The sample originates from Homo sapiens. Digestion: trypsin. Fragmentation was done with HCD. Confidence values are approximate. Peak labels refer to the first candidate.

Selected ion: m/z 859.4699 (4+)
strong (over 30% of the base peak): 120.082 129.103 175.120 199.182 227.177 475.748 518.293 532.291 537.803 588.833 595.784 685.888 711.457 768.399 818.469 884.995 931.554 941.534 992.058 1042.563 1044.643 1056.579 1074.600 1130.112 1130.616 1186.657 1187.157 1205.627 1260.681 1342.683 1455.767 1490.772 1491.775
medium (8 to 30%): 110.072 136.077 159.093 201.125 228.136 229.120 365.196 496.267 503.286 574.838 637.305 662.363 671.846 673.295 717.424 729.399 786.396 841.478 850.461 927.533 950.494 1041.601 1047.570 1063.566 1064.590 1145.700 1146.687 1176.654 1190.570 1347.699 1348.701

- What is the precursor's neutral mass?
  3433.850 Da, found by subtracting 1.00728 from the m/z and multiplying the difference by 4.

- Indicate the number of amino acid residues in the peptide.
  Residues: 30.

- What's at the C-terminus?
  Residue: arginine (R).

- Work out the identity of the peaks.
  y19++ iso1 1130.616, int. IL-CO 199.182, y20++ iso1 1187.157, y17++ 992.058, y10 1205.627, y19++ 1130.112, y11 1342.683, b10++ 532.291, int. IL 227.177, b9++ 475.748, y18++ 1056.579, y6 711.457, y20++ 1186.657, y9 1042.563, y15++ 884.995, imm(F) 120.082, y12 1455.767, y16++ 941.534, y1 175.120, b11++ 588.833, imm(Y) 136.077, y11++ 671.846, b9 950.494, imm(H) 110.072, y8 927.533, b3 365.196, b10 1063.566, int. IS 201.125, b6 637.305, b2 228.136, y18-H2O++ 1047.570, y14++ 841.478, b11 1176.654, b12++ 662.363

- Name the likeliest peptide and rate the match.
  VQHSNAKNAILFETISLIIHYDSEPNLLVR (confident, 99%)

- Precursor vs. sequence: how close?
  The m/z should be 859.4662 in theory, so the error is +4.3 ppm.